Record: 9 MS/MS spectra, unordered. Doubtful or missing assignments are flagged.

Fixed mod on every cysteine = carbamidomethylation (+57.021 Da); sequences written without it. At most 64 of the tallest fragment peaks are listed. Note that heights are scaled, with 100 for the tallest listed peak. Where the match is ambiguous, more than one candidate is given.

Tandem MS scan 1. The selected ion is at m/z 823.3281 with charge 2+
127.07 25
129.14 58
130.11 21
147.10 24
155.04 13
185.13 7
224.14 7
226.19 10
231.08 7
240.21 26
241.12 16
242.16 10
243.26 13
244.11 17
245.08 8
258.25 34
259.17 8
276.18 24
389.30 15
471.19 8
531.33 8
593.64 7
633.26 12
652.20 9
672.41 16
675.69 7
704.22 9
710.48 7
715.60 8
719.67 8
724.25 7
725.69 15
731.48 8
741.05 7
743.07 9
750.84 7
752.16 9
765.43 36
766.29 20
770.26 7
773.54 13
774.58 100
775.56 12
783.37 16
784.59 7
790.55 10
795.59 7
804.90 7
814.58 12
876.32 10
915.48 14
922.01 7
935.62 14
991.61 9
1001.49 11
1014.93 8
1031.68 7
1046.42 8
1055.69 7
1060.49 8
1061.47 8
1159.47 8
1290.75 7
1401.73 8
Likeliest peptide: KETES[Phospho]DQDDEIEK [likely, 65%]; alternatively KET[Phospho]ESDQDDEIEK [unlikely, 30%]
Species: Homo sapiens
Assignments, taking the likeliest candidate: 147.10: y1; 276.18: y2; 389.30: y3; 633.26: y5; 876.32: y7; 258.25: b2; 770.26: b6; 129.14: y1-H2O; 1060.49: y9-H3PO4; 1290.75: y11-H3PO4; 710.48: y12-H3PO4^2; 240.21: b2-H2O; 471.19: b4-NH3; 672.41: b6-H3PO4; 915.48: b8-H3PO4; 1159.47: b10-H3PO4; 1401.73: b12-H3PO4; 774.58: p-H3PO4^2; 814.58: p-H2O^2

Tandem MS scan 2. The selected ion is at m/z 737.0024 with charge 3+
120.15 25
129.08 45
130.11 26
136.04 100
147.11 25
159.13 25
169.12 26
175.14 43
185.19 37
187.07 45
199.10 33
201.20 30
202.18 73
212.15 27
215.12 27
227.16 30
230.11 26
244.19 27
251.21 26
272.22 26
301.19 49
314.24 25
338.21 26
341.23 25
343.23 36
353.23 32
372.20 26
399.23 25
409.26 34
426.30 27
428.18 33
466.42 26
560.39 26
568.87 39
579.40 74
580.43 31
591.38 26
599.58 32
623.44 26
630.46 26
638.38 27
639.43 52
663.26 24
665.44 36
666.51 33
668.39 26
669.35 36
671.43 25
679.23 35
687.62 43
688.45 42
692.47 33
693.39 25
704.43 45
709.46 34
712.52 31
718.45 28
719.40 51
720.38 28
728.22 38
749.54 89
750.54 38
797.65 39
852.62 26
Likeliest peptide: SNVASSAACSSASS[Phospho]LGLGLAYR [possible, 45%]; alternatively SNVASSAACSSAS[Phospho]SLGLGLAYR [unlikely, 25%]; alternatively SNVASSAACSS[Phospho]ASSLGLGLAYR [unlikely, 15%]; alternatively SNVASSAACS[Phospho]SASSLGLGLAYR [unlikely, 5%]
Species: Homo sapiens
Assignments, taking the likeliest candidate: 175.14: y1; 338.21: y2; 409.26: y3; 579.40: y5; 692.47: y6; 749.54: y7; 202.18: b2; 301.19: b3; 372.20: b4; 466.42: y9-H3PO4^2; 671.43: b8-NH3; 665.44: b14-H2O^2; 704.43: p-H3PO4^3; 136.04: imm(Y); 580.43: y5 13C; 750.54: y7 13C

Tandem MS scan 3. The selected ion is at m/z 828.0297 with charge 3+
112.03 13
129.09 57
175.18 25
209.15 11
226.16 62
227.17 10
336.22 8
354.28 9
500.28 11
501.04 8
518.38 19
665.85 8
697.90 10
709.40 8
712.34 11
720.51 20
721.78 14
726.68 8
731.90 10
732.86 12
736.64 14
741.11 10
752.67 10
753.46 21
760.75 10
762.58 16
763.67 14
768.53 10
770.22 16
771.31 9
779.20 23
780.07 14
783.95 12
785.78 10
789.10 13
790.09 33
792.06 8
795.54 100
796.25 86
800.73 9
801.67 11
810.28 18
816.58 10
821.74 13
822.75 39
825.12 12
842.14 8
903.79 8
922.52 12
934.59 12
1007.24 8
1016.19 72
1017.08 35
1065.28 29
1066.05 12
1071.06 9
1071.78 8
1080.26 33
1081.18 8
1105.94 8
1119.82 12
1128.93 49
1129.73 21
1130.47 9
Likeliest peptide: KPKPERPPS[Phospho]SSSSDSDSDEVDR [unlikely, 20%]; alternatively KPKPERPPSSSS[Phospho]SDSDSDEVDR [unlikely, 20%]; alternatively KPKPERPPSSS[Phospho]SSDSDSDEVDR [unlikely, 15%]; alternatively KPKPERPPSS[Phospho]SSSDSDSDEVDR [unlikely, 15%]
Assignments, taking the likeliest candidate: 175.18: y1; 518.38: y4; 720.51: y6; 922.52: y8; 1065.28: y19^2; 785.78: y21^3; 226.16: b2; 354.28: b3; 736.64: b6; 1007.24: y18-H2O^2; 1080.26: y20-H3PO4^2; 209.15: b2-NH3; 1105.94: b21-H3PO4^2; 500.28: y4-H2O or b9-H3PO4^2; 731.90: b14-H3PO4^2 or b20^3; 816.58: b7-NH3 or y15-H2O^2; 1016.19: y19-H3PO4^2 or y18^2; 1128.93: y20^2 or y21-H3PO4^2; 795.54: p-H3PO4^3

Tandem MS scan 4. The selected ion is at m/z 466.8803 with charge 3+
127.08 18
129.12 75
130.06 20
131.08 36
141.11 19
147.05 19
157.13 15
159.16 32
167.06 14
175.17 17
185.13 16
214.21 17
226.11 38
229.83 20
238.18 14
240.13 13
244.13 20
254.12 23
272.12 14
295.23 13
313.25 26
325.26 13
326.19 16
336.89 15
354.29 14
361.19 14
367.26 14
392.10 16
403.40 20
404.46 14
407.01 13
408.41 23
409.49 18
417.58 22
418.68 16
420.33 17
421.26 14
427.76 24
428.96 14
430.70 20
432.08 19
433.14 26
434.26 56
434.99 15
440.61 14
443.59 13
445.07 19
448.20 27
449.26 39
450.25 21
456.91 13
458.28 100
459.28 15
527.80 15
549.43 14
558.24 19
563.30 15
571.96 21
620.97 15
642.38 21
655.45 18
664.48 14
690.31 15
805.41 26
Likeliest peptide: ASSSKES[Phospho]PSPSVR [probable, 85%]
Modifications: phosphorylation on S7 | Mass error: +0.2 ppm | Bonds covered: 8 of 12 | Species: Homo sapiens
Assignments: 175.17: y1; 361.19: y3; 458.28: y4; 642.38: y6; 620.97: y11^2; 664.48: y12^2; 159.16: b2; 427.76: b8^2; 563.30: b11^2; 157.13: y1-H2O; 141.11: b2-H2O; 131.08: a2; 434.26: p-H3PO4^3; 459.28: y4 13C

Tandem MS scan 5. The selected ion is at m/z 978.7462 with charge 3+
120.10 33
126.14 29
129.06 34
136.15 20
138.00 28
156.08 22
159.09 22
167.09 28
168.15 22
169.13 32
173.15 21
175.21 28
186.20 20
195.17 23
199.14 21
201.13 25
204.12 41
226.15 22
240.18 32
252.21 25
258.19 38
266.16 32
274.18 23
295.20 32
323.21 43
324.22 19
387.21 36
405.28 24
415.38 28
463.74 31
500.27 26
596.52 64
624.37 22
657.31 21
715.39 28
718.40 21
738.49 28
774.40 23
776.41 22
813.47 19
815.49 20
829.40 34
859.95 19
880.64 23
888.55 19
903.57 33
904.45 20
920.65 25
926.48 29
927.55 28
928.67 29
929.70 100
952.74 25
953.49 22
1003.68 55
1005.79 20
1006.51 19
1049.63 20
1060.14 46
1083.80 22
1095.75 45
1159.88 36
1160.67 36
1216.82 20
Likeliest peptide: EQFLEAITVSAGDEEEEEDGS[Phospho]REER [probable, 85%]; alternatively EQFLEAITVS[Phospho]AGDEEEEEDGSREER [unlikely, 10%]
Modifications: phosphorylation on S21 | Mass error: +2.7 ppm | Bonds covered: 7 of 24 | Species: Homo sapiens
Assignments, taking the likeliest candidate: 175.21: y1; 295.20: y4^2; 813.47: y6; 952.74: y16^2; 258.19: b2; 405.28: b3; 718.40: b6; 715.39: y6-H3PO4; 859.95: y15-H3PO4^2; 1060.14: y19-H3PO4^2; 1095.75: y20-H3PO4^2; 1216.82: y22-H3PO4^2; 240.18: b2-H2O; 387.21: b3-H2O; 500.27: b4-H2O; 738.49: y12-H3PO4^2 or y5-H2O; 120.10: imm(F)

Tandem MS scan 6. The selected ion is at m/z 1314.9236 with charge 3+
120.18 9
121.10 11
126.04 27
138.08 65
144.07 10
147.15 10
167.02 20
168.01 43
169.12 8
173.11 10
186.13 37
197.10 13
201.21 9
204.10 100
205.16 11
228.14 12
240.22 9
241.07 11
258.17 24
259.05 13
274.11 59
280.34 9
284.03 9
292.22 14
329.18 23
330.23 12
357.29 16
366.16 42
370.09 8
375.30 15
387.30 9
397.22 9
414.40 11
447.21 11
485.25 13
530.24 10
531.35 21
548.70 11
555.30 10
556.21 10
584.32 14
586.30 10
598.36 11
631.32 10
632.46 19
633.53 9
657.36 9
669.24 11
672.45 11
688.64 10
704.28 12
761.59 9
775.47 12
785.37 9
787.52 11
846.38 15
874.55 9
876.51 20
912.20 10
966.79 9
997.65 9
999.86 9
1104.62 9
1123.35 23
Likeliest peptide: unassigned

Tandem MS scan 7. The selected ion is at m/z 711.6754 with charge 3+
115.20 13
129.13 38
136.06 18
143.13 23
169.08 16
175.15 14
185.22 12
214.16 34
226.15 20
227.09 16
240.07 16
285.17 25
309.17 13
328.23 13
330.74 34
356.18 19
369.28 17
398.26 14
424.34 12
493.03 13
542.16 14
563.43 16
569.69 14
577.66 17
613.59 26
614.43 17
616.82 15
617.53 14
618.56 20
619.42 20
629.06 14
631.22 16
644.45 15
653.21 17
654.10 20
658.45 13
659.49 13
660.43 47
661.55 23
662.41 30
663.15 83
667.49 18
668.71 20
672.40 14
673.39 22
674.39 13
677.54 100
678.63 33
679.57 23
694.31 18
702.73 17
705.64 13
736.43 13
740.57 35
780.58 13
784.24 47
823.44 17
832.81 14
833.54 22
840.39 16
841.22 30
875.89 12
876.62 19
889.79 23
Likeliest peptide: AAAAALSGS[Phospho]PPQTEKPTHYR [probable, 90%]
Modifications: phosphorylation on S9 | Mass error: -0.4 ppm | Bonds covered: 8 of 19 | Species: Homo sapiens
Assignments: 175.15: y1; 673.39: y5; 629.06: y10^2; 677.54: y11^2; 143.13: b2; 214.16: b3; 285.17: b4; 356.18: b5; 740.57: y13-H3PO4^2; 115.20: a2; 136.06: imm(Y); 674.39: y5 13C

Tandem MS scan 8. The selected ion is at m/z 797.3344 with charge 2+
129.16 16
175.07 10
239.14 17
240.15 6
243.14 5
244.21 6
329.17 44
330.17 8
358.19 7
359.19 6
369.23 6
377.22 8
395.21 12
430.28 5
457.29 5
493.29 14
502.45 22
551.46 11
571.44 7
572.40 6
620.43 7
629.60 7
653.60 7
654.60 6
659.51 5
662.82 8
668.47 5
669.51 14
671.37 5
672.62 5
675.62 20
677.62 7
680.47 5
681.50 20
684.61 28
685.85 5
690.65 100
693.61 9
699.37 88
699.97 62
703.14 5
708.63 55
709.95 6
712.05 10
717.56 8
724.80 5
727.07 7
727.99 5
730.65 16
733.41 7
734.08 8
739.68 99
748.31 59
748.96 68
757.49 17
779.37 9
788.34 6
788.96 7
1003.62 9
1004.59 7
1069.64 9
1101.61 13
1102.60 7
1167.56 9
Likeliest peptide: THSS[Phospho]PPRAPSS[Phospho]PGR [likely, 65%]; alternatively T[Phospho]HSSPPRAPSS[Phospho]PGR [unlikely, 15%]; alternatively THS[Phospho]SPPRAPSS[Phospho]PGR [unlikely, 10%]; alternatively THSS[Phospho]PPRAPS[Phospho]SPGR [unlikely, 5%]
Species: Homo sapiens
Assignments, taking the likeliest candidate: 175.07: y1; 329.17: y3; 680.47: y6; 1101.61: y10; 551.46: y10^2; 239.14: b2; 493.29: b4; 733.41: y7-H2O; 1003.62: y10-H3PO4; 502.45: y10-H3PO4^2; 395.21: b4-H3PO4; 457.29: b9-H3PO4^2; 1167.56: b11-H3PO4; 669.51: y12-H2O^2 or b6-H2O; 748.31: p-H3PO4^2; 788.34: p-H2O^2; 1102.60: y10 13C

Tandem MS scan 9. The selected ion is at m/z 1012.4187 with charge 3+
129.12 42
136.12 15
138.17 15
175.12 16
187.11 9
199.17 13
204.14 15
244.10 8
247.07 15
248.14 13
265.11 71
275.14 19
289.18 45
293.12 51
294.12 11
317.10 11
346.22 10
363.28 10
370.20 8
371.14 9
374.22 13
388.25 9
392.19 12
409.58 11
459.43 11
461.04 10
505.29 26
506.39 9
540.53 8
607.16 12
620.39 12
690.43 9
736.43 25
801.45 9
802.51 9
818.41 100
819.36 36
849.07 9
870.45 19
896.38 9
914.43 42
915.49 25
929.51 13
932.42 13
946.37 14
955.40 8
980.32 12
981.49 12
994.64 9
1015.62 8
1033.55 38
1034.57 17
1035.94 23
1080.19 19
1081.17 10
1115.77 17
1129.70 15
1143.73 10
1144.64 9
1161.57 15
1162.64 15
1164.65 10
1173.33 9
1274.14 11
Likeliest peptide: EYVSNDAAQS[Phospho]DDEEKLQSQPTDTDGGR [confident, 98%]
Modifications: phosphorylation on S10 | Mass error: +1.0 ppm | Bonds covered: 11 of 26 | Species: Homo sapiens
Assignments: 175.12: y1; 289.18: y3; 505.29: y5; 620.39: y6; 818.41: y8; 946.37: y9; 1033.55: y10; 1161.57: y11; 1164.65: y21^2; 293.12: b2; 392.19: b3; 1080.19: y20-H3PO4^2; 1115.77: y21-H3PO4^2; 275.14: b2-H2O; 374.22: b3-H2O; 265.11: a2; 136.12: imm(Y); 506.39: y5 13C; 819.36: y8 13C; 1034.57: y10 13C

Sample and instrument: The sample comes from Homo sapiens. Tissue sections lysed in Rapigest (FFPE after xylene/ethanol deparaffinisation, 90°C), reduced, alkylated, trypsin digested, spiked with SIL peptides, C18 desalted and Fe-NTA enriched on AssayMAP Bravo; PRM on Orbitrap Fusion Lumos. Instrument used: Orbitrap Fusion Lumos. Fragment tolerance: 0.5 m/z.